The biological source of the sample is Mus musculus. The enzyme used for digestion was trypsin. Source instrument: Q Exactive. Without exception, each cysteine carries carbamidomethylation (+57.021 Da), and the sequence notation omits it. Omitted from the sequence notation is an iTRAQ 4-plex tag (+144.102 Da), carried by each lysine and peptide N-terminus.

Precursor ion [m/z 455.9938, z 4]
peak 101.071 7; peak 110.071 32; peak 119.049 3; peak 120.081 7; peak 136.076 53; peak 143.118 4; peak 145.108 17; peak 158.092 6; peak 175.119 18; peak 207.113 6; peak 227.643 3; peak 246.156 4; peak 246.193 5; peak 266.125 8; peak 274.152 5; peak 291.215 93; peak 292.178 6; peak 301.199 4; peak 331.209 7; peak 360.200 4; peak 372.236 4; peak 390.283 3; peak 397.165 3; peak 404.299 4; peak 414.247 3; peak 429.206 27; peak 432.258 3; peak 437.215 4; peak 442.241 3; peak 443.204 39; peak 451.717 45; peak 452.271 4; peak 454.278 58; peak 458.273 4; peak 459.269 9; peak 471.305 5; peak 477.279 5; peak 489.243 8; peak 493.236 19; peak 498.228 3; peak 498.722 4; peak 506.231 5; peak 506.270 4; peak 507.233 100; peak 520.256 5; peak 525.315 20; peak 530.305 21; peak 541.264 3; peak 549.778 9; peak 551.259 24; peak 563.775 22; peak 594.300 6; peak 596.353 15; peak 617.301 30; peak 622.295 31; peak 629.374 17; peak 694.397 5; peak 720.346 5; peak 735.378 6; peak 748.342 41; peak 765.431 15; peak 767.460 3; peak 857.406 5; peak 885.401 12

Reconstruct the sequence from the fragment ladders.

The precursor is at m/z 455.9938, its charge is 4+, and its neutral mass is 1819.946 Da.

y ladder (C-terminus first), start = water + proton (19.018):
y1 291.215: +272.197 = K(+144.10)
y2 454.278: +163.063 = Y
y3 525.315: +71.037 = A
y4 596.353: +71.038 = A
End of the y ladder to MH+: 1224.60 = a stretch of undetermined residues

b series (read from the N-terminus; start 1.007, a proton):
b1 246.156: +245.149 = T with the terminal +144.10
b2 360.200: +114.044 = N
b3 489.243: +129.043 = E
b4 617.301: +128.058 = Q
b5 748.342: +131.041 = M
b6 885.401: +137.059 = H

Across the two ladders, b 885.401 to the complement of y 596.353: 340.21 = a stretch of undetermined residues

Reading, N- to C-terminus: TNEQMH[gap 340.21]AAYK (unresolved stretches are given as masses).

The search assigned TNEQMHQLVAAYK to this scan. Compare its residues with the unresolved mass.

340.21 Da is QLV, whose residues add up to 340.211.
Calculated mass 1819.949 Da; observed 1819.946 Da.

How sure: almost certain, 99%
Identified fragments:
291.215 y1 +K
454.278 y2 +Y
227.643 y2++
525.315 y3 +A
596.353 y4 +A
246.156 b1 +T
360.200 b2 +N
489.243 b3 +E
617.301 b4 +Q
748.342 b5 +M
885.401 b6 +H
443.204 b6++
507.233 b7++ +Q
563.775 b8++ +L
498.228 b7-H2O++
498.722 b7-NH3++
720.346 a5
857.406 a6
266.125 internal HQ
397.165 internal QMH
101.071 imm(Q)
110.071 imm(H)
136.076 imm(Y)
145.108 tag ion